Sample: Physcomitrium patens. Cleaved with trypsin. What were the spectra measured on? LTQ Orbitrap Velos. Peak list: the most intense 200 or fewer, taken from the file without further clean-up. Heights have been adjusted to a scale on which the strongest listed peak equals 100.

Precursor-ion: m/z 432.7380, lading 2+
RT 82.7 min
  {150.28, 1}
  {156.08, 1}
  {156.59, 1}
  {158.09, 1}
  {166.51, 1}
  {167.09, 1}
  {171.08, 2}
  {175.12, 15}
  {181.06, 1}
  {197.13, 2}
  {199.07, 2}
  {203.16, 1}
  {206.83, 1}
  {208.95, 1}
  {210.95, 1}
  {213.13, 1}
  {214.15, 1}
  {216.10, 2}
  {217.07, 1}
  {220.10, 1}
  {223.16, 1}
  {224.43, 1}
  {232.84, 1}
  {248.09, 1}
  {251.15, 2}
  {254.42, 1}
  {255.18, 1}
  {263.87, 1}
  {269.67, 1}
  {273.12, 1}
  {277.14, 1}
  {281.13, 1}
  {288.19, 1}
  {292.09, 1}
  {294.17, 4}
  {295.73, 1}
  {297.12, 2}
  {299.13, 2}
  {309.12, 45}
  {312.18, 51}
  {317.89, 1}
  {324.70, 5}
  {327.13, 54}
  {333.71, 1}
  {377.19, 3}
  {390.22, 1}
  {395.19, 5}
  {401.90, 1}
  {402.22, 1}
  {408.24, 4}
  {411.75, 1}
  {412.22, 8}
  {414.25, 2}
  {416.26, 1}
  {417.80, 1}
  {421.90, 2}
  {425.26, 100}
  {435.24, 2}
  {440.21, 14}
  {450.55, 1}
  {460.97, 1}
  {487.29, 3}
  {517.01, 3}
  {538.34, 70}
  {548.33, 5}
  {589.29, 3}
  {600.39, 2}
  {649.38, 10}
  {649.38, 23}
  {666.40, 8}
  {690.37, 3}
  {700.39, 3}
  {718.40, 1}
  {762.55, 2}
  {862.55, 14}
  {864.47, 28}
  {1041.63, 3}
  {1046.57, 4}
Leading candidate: [Gln->pyro-Glu]-QSQLLHR
Certainty: 99%
Lower-ranked matches: -
Formula: C37H61N13O11
Theoretical neutral mass: 863.4613 Da
Share of listed intensity explained: 80%
Backbone bonds with an ion: 5 of 6
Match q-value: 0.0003
Taxon: Physcomitrium patens
Neutral mass: 863.461 Da
Fragment matches: 425.26 -> y(3); 538.34 -> y(4); 327.13 -> b(3); 312.18 -> y(2); 309.12 -> b(3)-H2O; 864.47 -> prec; 649.38 -> y(5)-NH3; 175.12 -> y(1); 440.21 -> b(4); 666.40 -> y(5); 412.22 -> a(4); 294.17 -> y(2)-H2O; 251.15 -> internal LH; 171.08 -> a(2); 216.10 -> internal SQ; 199.07 -> b(2); 299.13 -> a(3); 269.67 -> y(4)++; 181.06 -> b(2)-H2O; 158.09 -> y(1)-NH3; 333.71 -> y(5)++; 223.16 -> internal LH-CO